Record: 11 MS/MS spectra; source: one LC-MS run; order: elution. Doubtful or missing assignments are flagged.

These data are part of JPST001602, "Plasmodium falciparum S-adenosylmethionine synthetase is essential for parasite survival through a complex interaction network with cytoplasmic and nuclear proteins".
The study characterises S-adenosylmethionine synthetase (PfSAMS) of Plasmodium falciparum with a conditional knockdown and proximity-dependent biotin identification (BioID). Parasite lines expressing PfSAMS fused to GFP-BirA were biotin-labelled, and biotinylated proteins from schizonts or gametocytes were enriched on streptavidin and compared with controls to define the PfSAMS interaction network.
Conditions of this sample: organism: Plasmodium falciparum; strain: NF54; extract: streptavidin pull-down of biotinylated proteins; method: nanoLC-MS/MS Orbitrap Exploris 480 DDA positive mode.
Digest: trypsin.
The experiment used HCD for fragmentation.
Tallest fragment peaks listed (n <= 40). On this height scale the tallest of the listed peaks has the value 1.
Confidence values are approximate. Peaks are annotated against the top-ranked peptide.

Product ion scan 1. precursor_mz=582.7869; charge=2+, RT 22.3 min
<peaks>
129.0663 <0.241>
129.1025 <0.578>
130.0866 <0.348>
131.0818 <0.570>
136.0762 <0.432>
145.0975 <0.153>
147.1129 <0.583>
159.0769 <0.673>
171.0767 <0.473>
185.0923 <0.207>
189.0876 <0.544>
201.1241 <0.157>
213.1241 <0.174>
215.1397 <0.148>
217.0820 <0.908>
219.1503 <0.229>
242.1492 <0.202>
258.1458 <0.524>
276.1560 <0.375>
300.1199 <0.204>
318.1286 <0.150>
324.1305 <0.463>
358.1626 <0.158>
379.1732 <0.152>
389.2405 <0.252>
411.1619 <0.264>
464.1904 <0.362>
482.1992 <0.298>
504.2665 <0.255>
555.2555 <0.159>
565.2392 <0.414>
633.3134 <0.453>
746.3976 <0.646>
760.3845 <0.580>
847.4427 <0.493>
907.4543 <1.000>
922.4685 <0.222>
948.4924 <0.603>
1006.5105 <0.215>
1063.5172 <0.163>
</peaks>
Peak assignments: y1 +K = 147.1129; y2 +E = 276.1560; y3 +I = 389.2405; y4 +D = 504.2665; y5 +E = 633.3134; y6 +L = 746.3976; y7 +T = 847.4427; y8 +T = 948.4924; y9 +D = 1063.5172; b2 +TD = 217.0820; b3 +T = 318.1286; y1-H2O = 129.1025; y1-NH3 = 130.0866; y2-H2O = 258.1458; b3-H2O = 300.1199; a2 = 189.0876; internal-TL = 215.1397; internal-LED = 358.1626
Potential peptides:
  TDTTLEDIEK	confident

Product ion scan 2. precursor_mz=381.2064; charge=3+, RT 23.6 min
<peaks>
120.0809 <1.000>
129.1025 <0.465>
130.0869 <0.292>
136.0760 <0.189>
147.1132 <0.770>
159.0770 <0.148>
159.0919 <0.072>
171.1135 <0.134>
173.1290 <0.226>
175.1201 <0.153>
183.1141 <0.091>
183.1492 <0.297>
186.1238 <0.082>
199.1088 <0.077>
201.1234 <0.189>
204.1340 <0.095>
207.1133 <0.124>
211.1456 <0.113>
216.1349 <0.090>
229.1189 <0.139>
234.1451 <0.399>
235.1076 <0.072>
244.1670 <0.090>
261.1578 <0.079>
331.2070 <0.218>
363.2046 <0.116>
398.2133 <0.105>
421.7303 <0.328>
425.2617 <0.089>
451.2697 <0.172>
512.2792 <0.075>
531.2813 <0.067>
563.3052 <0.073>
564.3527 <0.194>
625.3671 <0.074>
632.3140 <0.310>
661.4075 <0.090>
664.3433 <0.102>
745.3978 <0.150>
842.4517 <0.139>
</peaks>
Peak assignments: y1 +K = 147.1132; y2 +N = 261.1578; y3 +H = 398.2133; y5 +SF = 632.3140; y6 +L = 745.3978; y7 +P = 842.4517; y7^2 = 421.7303; b2 +ID = 229.1189; y1-H2O = 129.1025; y1-NH3 = 130.0869; a2 = 201.1234; internal-PL-CO = 183.1492; internal-SF-CO = 207.1133; internal-PL = 211.1456; internal-SF = 235.1076; imm F = 120.0809
Potential peptides:
  IDAPLSFHNK	confident

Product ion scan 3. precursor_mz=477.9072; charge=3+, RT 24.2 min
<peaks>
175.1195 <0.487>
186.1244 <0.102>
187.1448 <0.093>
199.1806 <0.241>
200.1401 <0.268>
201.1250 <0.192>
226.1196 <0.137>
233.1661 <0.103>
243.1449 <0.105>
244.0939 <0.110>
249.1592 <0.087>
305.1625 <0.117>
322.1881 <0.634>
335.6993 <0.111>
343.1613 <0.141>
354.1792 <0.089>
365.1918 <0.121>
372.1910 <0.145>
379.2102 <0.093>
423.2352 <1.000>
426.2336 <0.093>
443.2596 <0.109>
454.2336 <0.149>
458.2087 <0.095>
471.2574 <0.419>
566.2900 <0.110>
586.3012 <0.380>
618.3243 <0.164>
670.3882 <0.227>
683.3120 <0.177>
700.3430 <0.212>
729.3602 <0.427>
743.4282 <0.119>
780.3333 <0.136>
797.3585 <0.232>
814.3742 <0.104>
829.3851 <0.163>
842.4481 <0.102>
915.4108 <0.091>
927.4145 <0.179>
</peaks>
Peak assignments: y1 +R = 175.1195; y2 +F = 322.1881; y3 +T = 423.2352; y4 +Y = 586.3012; y5 +N = 700.3430; y6 +N = 814.3742; b2 +KN = 243.1449; b3 +E = 372.1910; b4 +V = 471.2574; b5 +F = 618.3243; y2-NH3 = 305.1625; y5-NH3 = 683.3120; y6-NH3 = 797.3585; b2-NH3 = 226.1196; b3-H2O = 354.1792; b4-NH3 = 454.2336; b7-NH3 = 829.3851; a4 = 443.2596; internal-NE = 244.0939; internal-NEV = 343.1613
Potential peptides:
  KNEVFNNYTFR	confident

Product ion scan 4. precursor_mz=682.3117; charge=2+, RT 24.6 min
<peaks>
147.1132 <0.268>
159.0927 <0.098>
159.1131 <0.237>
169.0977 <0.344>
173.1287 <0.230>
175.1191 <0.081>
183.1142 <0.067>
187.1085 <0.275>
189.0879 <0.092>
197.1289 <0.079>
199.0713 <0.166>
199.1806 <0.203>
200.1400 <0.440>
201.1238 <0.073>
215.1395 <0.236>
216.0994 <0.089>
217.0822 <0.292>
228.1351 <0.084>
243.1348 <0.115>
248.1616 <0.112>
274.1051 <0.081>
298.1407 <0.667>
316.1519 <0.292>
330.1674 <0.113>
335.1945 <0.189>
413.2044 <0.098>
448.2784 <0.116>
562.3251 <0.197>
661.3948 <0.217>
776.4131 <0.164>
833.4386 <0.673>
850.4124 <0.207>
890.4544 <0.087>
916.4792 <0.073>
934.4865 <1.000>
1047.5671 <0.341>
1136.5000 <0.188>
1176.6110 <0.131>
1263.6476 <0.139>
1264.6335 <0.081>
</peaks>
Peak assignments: y1 +K = 147.1132; y8 = 1136.5000; b2 +NI = 228.1351; a2 = 200.1400
Potential peptides:
  NINNFC[Carbamidomethyl]QYYK	tentative
Probable co-eluting peptide: VSELTGDVNLSTK (2+, m/z 681.86): b2 = 187.1085; y2 = 248.1616; b3 = 316.1519; y3 = 335.1945; y4 = 448.2784; y7 = 776.4131; y8 = 833.4386; y9 = 934.4865; y10 = 1047.5671; y11 = 1176.6110; y12 = 1263.6476

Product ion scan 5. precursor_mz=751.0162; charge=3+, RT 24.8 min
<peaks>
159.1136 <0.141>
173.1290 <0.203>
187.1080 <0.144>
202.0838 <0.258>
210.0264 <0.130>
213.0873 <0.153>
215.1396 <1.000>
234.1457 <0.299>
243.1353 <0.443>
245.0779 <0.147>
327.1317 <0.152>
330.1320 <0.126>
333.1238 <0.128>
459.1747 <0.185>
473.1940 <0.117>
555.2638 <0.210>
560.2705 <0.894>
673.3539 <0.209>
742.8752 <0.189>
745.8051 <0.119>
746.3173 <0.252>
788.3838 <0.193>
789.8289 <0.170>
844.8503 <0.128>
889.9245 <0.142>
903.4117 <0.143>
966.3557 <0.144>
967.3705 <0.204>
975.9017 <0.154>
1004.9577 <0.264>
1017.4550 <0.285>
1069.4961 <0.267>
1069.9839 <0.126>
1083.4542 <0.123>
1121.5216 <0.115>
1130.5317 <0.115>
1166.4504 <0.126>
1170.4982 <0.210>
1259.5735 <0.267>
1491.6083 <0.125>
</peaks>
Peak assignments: y2 +SK = 234.1457; y5 +PND = 560.2705; y6 +L = 673.3539; y7 +D = 788.3838; y8 +D = 903.4117; y9 +N = 1017.4550; y10 +I = 1130.5317; y11 +E = 1259.5735; y15^2 = 889.9245; y17^2 +DD = 1004.9577; b2 +IE = 243.1353; b4 +DD = 473.1940; a2 = 215.1396; internal-ED = 245.0779; internal-PND = 327.1317; internal-DDV = 330.1320; internal-EDDV = 459.1747
Potential peptides:
  IEDDVEYKEINDDLPNDSK	confident

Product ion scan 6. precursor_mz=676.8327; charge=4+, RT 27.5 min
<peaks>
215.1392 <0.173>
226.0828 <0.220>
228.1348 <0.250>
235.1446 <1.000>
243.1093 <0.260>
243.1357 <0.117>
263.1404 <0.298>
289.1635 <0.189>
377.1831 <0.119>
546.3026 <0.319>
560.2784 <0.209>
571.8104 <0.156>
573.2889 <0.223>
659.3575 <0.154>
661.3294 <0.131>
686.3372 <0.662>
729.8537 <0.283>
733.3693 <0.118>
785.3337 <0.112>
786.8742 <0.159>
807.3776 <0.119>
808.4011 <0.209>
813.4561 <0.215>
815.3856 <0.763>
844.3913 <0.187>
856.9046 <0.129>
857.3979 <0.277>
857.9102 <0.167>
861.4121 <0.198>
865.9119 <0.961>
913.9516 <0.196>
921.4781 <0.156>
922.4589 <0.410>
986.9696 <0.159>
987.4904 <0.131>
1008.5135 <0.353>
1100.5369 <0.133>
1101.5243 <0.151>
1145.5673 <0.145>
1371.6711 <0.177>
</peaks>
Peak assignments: y2 +NR = 289.1635; y4 +KE = 546.3026; y5 +D = 661.3294; y6 +F = 808.4011; y7 +L = 921.4781; y8 +S = 1008.5135; y9 +H = 1145.5673; y9^2 = 573.2889; y11 +PE = 1371.6711; y11^2 = 686.3372; y12^2 +S = 729.8537; y13^2 +N = 786.8742; y14^2 +G = 815.3856; y15^2 +T = 865.9119; y16^2 +L = 922.4589; y17^2 +E = 986.9696; y20^2 +GGL = 1100.5369; b2 +YV = 263.1404; b3 +N = 377.1831; b8 = 861.4121; y15-H2O^2 = 856.9046; y15-NH3^2 = 857.3979; b8-NH3 = 844.3913; a2 = 235.1446; internal-LT = 215.1392; internal-GGL = 228.1348; internal-NQ = 243.1093; internal-LE = 243.1357
Potential peptides:
  YVNQGGLELTGNSPEHSLFDKENR	confident

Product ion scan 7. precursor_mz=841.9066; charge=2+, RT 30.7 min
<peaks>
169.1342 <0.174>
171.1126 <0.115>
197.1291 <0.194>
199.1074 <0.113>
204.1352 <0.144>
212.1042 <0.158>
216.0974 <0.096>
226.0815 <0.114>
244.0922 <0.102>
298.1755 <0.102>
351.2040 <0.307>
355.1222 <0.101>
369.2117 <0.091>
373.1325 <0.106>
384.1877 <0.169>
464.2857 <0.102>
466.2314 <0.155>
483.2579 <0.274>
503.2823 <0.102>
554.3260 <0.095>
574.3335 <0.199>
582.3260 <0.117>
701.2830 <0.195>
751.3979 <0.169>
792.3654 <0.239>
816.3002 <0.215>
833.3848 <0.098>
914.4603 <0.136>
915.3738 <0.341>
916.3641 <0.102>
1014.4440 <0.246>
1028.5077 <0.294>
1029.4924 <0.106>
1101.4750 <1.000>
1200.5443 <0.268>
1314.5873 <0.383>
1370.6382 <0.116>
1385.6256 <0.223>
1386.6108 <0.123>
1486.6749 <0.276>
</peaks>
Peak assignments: y2 +GK = 204.1352; y3 +F = 351.2040; y4 +I = 464.2857; y7 +SAE = 751.3979; y8 +Y = 914.4603; y9 +N = 1028.5077; y12 +DNI = 1370.6382; b2 +NP = 212.1042; b8-NH3 = 915.3738; b12-H2O = 1314.5873; prec-NH3^2 = 833.3848
Potential peptides:
  NPTDNINYSAEIFGK	confident

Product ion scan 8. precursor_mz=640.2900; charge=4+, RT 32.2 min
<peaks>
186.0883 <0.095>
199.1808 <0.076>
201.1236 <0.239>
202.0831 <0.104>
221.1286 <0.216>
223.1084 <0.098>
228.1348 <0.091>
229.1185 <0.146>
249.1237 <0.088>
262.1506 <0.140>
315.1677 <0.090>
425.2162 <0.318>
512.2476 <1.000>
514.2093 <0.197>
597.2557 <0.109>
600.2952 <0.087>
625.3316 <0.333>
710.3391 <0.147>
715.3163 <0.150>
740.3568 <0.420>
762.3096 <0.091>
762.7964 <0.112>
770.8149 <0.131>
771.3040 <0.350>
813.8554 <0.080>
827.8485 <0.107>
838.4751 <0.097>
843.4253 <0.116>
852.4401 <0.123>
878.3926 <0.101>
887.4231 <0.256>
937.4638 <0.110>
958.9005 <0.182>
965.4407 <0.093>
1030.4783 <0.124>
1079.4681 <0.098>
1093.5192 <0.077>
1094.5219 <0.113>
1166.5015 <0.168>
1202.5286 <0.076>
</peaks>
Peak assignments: y2 +SR = 262.1506; y3 +Y = 425.2162; y4 +S = 512.2476; y5 +I = 625.3316; y6 +D = 740.3568; y7 +F = 887.4231; b13-H2O^2 = 770.8149; b13-NH3^2 = 771.3040; b14-NH3^2 = 827.8485; b16-NH3^2 = 958.9005; internal-IS = 201.1236; internal-DI = 229.1185
Potential peptides:
  QNMNDMDKLEHSDIFDISYSR	fairly confident

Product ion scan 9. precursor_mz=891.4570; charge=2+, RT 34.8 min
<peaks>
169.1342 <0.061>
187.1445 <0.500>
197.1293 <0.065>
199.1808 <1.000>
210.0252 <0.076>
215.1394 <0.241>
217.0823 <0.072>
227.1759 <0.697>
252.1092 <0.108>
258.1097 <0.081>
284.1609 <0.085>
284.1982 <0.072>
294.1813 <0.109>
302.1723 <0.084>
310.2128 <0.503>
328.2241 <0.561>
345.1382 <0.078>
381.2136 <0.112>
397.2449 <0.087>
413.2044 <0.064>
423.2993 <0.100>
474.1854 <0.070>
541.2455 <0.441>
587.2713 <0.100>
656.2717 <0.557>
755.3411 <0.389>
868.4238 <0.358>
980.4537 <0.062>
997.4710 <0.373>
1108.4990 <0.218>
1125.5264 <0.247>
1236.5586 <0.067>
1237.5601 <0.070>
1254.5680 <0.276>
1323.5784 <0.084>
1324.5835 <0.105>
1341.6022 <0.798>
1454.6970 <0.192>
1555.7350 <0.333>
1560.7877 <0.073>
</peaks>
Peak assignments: y2 +FK = 294.1813; y3 +S = 381.2136; y4 +C[Carbamidomethyl] = 541.2455; y5 +D = 656.2717; y6 +V = 755.3411; y7 +L = 868.4238; y8 +E = 997.4710; y9 +Q = 1125.5264; y10 +E = 1254.5680; y11 +S = 1341.6022; y12 +L = 1454.6970; y13 +T = 1555.7350; b2 +LI = 227.1759; b3 +T = 328.2241; y9-NH3 = 1108.4990; y10-H2O = 1236.5586; y11-NH3 = 1324.5835; b3-H2O = 310.2128; b4-H2O = 423.2993; a2 = 199.1808; internal-IT-CO = 187.1445; internal-IT-H2O = 197.1293; internal-IT = 215.1394; internal-SE = 217.0823; internal-EQ = 258.1097; internal-TLS-H2O = 284.1609; internal-TLS = 302.1723; internal-SEQ = 345.1382; internal-SEQE = 474.1854; y10-H2O+i = 1237.5601
Potential peptides:
  LITLSEQELVDC[Carbamidomethyl]SFK	confident

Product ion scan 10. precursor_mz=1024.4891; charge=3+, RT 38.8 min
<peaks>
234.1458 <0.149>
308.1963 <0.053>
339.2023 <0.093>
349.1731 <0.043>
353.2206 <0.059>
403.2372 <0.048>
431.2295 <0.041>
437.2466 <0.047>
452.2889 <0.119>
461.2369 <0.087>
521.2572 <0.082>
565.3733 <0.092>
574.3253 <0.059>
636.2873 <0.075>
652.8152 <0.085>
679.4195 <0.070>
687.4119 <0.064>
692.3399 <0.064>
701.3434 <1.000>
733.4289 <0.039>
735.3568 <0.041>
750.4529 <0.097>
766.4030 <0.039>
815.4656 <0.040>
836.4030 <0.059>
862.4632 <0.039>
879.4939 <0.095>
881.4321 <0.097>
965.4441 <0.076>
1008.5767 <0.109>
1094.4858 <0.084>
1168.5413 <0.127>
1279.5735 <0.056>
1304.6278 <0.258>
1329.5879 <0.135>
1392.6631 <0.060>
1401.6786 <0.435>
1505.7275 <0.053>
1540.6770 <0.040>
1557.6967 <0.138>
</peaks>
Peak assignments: y2 +SK = 234.1458; y3 +D = 349.1731; y5 +AT = 521.2572; y6 +D = 636.2873; y7 +V = 735.3568; y8 +T = 836.4030; y9 +E = 965.4441; y10 +E = 1094.4858; y12 +PL = 1304.6278; y12^2 = 652.8152; y13 +P = 1401.6786; y13^2 = 701.3434; b12 = 1329.5879; b14 +ID = 1557.6967; y13-H2O^2 = 692.3399; b4-H2O = 353.2206; b14-NH3 = 1540.6770; internal-LPP = 308.1963
Potential peptides:
  LGLSIDEEENNDIDLPPLEETVDATDSK	fairly confident

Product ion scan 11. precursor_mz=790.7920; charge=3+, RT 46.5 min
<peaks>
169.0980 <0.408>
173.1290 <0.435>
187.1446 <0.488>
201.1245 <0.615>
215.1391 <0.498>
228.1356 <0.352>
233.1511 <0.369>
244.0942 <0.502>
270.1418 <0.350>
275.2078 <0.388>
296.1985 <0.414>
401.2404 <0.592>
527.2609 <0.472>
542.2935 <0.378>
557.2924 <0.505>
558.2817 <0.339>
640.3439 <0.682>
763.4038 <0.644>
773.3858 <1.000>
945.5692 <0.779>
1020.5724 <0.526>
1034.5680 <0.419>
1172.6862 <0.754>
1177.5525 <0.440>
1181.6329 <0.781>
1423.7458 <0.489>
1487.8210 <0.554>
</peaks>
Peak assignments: y2 +KK = 275.2078; y8 = 945.5692; y10 +NL = 1172.6862; b2 +VT = 201.1245; b5 +LQD = 557.2924; y18-NH3^2 = 1020.5724; b3-H2O = 296.1985; b11-NH3 = 1181.6329; a2 = 173.1290
Potential peptides:
  VTLQDILTSNINLSEIIDLKK	fairly confident